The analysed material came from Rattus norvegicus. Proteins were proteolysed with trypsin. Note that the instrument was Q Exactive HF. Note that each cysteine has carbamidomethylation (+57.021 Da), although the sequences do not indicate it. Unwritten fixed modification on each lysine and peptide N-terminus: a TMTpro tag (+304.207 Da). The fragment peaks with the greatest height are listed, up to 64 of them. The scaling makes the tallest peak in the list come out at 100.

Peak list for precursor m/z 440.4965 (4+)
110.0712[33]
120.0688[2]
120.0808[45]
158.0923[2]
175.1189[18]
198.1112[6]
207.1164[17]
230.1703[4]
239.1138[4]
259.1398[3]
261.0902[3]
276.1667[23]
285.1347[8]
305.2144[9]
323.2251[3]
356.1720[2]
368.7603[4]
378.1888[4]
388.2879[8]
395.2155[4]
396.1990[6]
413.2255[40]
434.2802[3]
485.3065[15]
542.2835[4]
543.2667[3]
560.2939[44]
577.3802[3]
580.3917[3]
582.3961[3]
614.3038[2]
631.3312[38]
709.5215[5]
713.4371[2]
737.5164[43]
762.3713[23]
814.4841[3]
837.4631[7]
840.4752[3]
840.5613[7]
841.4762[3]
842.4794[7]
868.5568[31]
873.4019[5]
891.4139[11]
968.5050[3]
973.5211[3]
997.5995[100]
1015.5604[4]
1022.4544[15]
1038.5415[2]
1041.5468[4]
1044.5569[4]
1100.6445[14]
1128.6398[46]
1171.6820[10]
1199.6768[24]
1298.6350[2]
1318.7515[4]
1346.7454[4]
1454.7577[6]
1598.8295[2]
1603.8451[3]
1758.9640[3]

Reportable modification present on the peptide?
Negative.

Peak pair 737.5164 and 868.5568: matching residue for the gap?
For a gap of 131.0404, the match is methionine (M), with residue mass 131.0405.

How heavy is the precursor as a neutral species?
Multiplying (m/z − 1.00728) by 4 gives a neutral mass of 1757.957 Da.

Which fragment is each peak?
175.1189 is y1, 276.1667 is y2, 413.2255 is y3, 207.1164 is y3²⁺, 560.2939 is y4, 631.3312 is y5, 762.3713 is y6, 891.4139 is y7, 1022.4544 is y8, 737.5164 is b1, 868.5568 is b2, 997.5995 is b3, 1128.6398 is b4, 1199.6768 is b5, 1346.7454 is b6, 158.0923 is y1-NH3, 259.1398 is y2-NH3, 395.2155 is y3-H2O, 396.1990 is y3-NH3, 198.1112 is y3-H2O²⁺, 542.2835 is y4-H2O, 543.2667 is y4-NH3, 614.3038 is y5-NH3, 873.4019 is y7-H2O, 709.5215 is a1, 840.5613 is a2, 1100.6445 is a4, 1171.6820 is a5, 1318.7515 is a6, 1758.9640 is precursor, 239.1138 is int. HT, 261.0902 is int. ME, 285.1347 is int. FH, 356.1720 is int. AFH, 110.0712 is imm. H, 120.0808 is imm. F, 305.2144 is intact tag

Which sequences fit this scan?
KMEMAFHTR
Posterior probability: 99%
Competing matches: nothing close

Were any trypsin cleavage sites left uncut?
Missed sites: 1, after K1.